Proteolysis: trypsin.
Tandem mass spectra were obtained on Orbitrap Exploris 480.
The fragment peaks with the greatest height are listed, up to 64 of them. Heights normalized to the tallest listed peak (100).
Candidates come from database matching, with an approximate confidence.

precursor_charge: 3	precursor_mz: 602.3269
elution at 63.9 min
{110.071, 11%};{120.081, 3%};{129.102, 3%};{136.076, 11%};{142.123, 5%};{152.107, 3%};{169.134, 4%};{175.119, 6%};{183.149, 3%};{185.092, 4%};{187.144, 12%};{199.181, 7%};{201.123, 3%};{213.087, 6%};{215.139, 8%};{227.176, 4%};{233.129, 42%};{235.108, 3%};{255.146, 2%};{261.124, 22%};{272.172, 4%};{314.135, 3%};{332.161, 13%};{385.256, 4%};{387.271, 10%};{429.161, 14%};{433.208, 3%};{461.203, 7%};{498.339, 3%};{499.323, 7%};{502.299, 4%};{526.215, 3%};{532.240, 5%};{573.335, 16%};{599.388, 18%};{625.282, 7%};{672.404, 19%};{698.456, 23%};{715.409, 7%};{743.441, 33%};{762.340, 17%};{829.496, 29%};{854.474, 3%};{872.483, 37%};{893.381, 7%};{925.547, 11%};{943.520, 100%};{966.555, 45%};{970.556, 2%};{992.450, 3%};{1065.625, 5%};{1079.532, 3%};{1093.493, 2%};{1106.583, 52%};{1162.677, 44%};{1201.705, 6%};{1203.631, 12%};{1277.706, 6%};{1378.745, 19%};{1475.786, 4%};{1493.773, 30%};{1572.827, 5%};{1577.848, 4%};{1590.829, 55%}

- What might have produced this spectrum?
  LTPDTDPVHMVTIIPR
Conf.: confident

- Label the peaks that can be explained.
    110.071 imm(H)
  175.119 y1
  185.092 internal PD-CO
  187.144 a2
  199.181 internal II-CO
  201.123 internal VT
  213.087 internal PD
  215.139 b2
  227.176 internal II
  255.146 y2-NH3
  272.172 y2
  314.135 internal TPD
  385.256 y3
  429.161 internal PDTD
  498.339 y4
  526.215 internal PDTDP
  599.388 y5
  625.282 b6-H2O
  698.456 y6
  829.496 y7
  966.555 y8
  1065.625 y9
  1162.677 y10
  1277.706 y11
  1378.745 y12
  1493.773 y13
  1572.827 y14-H2O
  1590.829 y14

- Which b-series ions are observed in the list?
  b2.

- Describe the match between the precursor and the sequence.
  Against the calculated m/z of 602.3257, the error is +2.0 ppm.